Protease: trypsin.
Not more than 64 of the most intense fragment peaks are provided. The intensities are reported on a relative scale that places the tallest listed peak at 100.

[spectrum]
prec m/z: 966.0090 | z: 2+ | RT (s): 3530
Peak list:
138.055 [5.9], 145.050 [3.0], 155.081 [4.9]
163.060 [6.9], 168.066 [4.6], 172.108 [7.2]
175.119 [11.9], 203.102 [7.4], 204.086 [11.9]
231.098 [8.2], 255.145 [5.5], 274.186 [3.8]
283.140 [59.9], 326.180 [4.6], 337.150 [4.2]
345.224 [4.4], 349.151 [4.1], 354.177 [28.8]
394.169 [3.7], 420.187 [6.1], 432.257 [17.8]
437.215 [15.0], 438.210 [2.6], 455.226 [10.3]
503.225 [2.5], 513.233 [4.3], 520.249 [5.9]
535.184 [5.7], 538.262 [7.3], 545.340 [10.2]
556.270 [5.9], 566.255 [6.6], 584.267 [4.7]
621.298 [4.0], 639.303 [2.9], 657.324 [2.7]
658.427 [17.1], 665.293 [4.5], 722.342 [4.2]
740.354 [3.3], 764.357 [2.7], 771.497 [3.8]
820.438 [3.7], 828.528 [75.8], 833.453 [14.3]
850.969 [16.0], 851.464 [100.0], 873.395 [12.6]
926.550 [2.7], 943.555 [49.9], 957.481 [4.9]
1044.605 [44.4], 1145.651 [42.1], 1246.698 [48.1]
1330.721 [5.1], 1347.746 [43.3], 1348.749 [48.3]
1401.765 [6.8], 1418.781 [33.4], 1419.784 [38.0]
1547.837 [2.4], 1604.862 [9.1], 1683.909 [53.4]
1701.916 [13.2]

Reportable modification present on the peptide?
Yes, record deamidation on N11.

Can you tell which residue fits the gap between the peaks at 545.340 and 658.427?
Gap 113.087: leucine or isoleucine (L/I), residue mass 113.084.

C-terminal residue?
Arginine (R)

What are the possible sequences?
TEPGQATTTTN[Deamidated]GILLSAVR
Match probability: 99%
Could also be: none close

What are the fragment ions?
155.081 int. PG, 175.119 y1, 203.102 a2, 231.098 b2, 274.186 y2, 283.140 int. PGQ, 345.224 y3, 354.177 int. PGQA, 432.257 y4, 455.226 int. PGQAT, 513.233 b5, 545.340 y5, 556.270 a6, 566.255 b6-H2O, 584.267 b6, 658.427 y6, 828.528 y8, 850.969 y17^2, 943.555 y9, 1044.605 y10, 1145.651 y11, 1246.698 y12, 1330.721 y13-NH3, 1347.746 y13, 1348.749 y13 M+1, 1401.765 y14-NH3, 1418.781 y14, 1419.784 y14 M+1

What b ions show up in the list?
b2, b5 and b6.

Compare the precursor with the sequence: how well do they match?
Calculated m/z 966.0076 implies an error of +1.4 ppm.

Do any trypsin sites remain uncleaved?
There are none.